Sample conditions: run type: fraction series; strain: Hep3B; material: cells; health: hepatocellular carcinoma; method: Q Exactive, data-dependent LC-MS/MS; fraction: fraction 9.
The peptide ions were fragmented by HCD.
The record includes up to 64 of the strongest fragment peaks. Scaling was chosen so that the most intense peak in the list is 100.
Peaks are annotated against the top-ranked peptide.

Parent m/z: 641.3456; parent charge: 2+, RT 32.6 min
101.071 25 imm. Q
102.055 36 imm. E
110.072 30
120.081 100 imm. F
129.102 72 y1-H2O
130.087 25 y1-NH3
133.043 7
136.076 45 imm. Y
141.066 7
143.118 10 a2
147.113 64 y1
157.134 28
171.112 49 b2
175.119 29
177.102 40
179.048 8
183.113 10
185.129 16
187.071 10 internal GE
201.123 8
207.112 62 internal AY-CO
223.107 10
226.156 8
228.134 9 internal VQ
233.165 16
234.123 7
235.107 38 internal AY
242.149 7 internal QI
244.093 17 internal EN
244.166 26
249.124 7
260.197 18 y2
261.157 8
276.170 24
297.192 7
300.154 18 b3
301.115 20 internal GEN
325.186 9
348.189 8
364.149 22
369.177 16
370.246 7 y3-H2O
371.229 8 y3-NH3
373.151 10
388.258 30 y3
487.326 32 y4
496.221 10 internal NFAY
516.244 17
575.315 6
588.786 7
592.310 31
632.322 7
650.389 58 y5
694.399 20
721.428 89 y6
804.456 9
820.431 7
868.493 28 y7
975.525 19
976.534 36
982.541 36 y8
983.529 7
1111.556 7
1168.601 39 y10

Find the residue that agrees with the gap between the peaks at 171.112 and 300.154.
Observed 129.042, residue mass 129.043, matched to glutamate (E).

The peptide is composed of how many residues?
It has 11 residues.

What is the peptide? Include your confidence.
IGENFAYVQIK
Confidence: secure
Alternative assignments: -

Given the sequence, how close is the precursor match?
The theoretical m/z is 641.3455, which gives an error of +0.1 ppm.

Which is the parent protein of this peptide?
Lanosterol 14-alpha demethylase (CYP51A1, Q16850), residues 456 to 466.

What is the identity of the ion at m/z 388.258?
The ion at m/z 388.258 is y3, corresponding to the last 3 residues (QIK), charge 1+.